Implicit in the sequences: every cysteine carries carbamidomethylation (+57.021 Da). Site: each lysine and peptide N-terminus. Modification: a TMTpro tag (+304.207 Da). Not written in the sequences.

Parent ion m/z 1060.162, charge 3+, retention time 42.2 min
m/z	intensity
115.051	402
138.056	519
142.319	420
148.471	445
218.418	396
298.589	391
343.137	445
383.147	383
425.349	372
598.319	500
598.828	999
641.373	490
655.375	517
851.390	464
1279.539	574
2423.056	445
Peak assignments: 1279.539: y10; 598.828: b7++; 655.375: b8++ +L
Rank 1: RYTPYPNLYPDQSPSEDWTMEER
Chance of being right: 60%
Other possibilities: anything else [40%]
Measured neutral mass: 3177.464 Da

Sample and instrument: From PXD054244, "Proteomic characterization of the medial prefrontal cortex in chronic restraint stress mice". Sample species: Mus musculus. Sample details: material: medial prefrontal cortex. Cleaved with trypsin. Analysis was carried out on Orbitrap Fusion Lumos.